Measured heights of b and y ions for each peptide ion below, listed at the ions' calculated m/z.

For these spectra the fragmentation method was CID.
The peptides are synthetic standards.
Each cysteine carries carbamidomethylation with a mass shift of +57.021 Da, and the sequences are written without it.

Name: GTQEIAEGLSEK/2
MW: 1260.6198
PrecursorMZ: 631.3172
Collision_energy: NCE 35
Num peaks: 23
276.155 9 y2
287.135 2 b3
331.671 1 y6++
363.187 42 y3
416.178 15 b4
423.732 1 y8++
476.271 9 y4
488.253 1 y9++
529.262 42 b5
533.293 53 y5
552.283 49 y10++
600.299 37 b6
602.806 20 y11++
662.336 45 y6
729.341 30 b7
733.373 100 y7
786.363 6 b8
846.457 30 y8
899.447 35 b9
975.499 26 y9
986.479 19 b10
1103.558 3 y10
1115.521 20 b11

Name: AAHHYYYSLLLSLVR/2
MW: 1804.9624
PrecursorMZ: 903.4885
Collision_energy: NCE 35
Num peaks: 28
280.140 7 b3
387.271 3 y3
417.199 17 b4
474.303 13 y4
497.214 1 b8++
553.756 4 b9++
580.263 24 b5
587.388 8 y5
610.298 3 b10++
666.840 3 b11++
700.472 14 y6
710.356 3 b12++
743.326 21 b6
763.922 53 y12++
813.556 8 y7
816.433 3 b14++
832.451 100 y13++
867.970 9 y14++
993.421 4 b8
1063.651 41 y9
1106.505 8 b9
1219.589 12 b10
1226.714 74 y10
1332.674 9 b11
1389.778 82 y11
1419.706 2 b12
1526.837 41 y12
1631.858 3 b14

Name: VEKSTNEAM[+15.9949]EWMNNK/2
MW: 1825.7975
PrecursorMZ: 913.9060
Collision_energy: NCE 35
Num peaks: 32
357.213 5 b3
375.199 9 y3
444.245 5 b4
503.729 11 b9++
506.239 20 y4
520.220 36 y8++
545.293 2 b5
568.250 7 b10++
641.763 7 y10++
659.336 14 b6
661.290 5 b11++
692.318 25 y5
735.803 7 y12++
783.832 5 b13++
788.378 11 b7
799.851 100 y13++
821.361 18 y6
840.853 16 b14++
859.416 20 b8
864.372 18 y14++
968.396 14 y7
1006.451 9 b9
1039.434 25 y8
1135.494 14 b10
1168.476 11 y9
1282.519 11 y10
1321.573 14 b11
1383.567 9 y11
1452.613 14 b12
1470.599 30 y12
1566.656 7 b13
1680.699 2 b14

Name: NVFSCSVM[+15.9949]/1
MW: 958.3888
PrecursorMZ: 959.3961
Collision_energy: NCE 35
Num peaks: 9
361.187 5 b3
448.219 7 b4
512.184 28 y4
599.216 54 y5
608.250 12 b5
695.282 18 b6
746.285 67 y6
794.350 100 b7
845.353 21 y7